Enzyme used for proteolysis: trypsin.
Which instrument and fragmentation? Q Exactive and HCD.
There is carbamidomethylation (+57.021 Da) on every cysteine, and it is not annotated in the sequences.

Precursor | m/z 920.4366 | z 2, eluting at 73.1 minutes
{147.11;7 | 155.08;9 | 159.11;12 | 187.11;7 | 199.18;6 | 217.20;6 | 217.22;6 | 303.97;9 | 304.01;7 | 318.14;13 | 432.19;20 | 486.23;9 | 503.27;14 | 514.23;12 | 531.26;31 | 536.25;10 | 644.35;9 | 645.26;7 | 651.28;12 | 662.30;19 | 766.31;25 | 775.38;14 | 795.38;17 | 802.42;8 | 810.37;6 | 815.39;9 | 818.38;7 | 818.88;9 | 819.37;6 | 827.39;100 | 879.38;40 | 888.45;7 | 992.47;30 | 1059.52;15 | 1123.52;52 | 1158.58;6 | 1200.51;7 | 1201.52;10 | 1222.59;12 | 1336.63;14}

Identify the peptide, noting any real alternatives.
1) SVPGYNVMILDDNM[Oxidation]QK, 99%

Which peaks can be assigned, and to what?
147.11 is y1; 155.08 is internal PG; 159.11 is a2; 187.11 is b2; 318.14 is internal PGY; 432.19 is internal PGYN; 486.23 is b5-H2O; 531.26 is internal PGYNV; 536.25 is y4; 651.28 is y5; 662.30 is internal PGYNVM; 766.31 is y6; 795.38 is y14-CH4SO^2; 815.39 is y7-CH4SO; 818.38 is y14-H2O^2; 818.88 is y14-NH3^2; 827.39 is y14^2; 879.38 is y7; 992.47 is y8; 1059.52 is y9-CH4SO; 1123.52 is y9; 1158.58 is y10-CH4SO; 1222.59 is y10; 1336.63 is y11

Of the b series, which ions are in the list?
b2.